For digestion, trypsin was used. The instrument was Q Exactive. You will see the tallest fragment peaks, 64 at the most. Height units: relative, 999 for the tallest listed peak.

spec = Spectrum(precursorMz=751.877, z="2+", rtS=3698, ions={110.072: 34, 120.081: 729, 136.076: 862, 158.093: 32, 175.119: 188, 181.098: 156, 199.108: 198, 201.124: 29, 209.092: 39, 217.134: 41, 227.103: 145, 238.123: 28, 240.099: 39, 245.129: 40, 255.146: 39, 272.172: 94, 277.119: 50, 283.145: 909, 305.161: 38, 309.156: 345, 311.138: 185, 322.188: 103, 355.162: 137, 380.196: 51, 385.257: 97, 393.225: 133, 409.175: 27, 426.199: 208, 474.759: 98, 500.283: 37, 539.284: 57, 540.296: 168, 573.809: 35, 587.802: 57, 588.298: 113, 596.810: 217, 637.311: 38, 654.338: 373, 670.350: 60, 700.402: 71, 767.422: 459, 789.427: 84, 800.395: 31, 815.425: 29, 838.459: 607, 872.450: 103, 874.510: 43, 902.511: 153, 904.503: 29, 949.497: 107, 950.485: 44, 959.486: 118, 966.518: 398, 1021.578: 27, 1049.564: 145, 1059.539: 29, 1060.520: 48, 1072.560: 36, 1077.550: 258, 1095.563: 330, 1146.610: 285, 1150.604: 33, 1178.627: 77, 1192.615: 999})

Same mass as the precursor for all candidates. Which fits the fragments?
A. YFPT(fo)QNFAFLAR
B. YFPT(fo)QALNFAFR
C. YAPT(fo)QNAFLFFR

Best fit: B
Matching b and y ions: 8 for A, 13 for B and 3 for C.

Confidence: fairly confident, 90%
Ions assigned: imm. F (120.081), imm. Y (136.076), y1-NH3 (158.093), y1 (175.119), internal PT(fo)-CO (199.108), internal PT(fo)-H2O (209.092), internal FP-CO (217.134), internal PT(fo) (227.103), internal FP (245.129), a2 (283.145), y2-NH3 (305.161), b2 (311.138), y2 (322.188), internal PT(fo)Q (355.162), a3 (380.196), y3 (393.225), internal PT(fo)QA (426.199), y9-H2O²⁺ (539.284), y4 (540.296), y10-H2O²⁺ (587.802), y10-NH3²⁺ (588.298), y10²⁺ (596.810), y5-NH3 (637.311), y5 (654.338), y11²⁺ (670.350), y6 (767.422), y7 (838.459), y8-NH3 (949.497), y8 (966.518), y9-H2O (1077.550), y9 (1095.563), y10 (1192.615)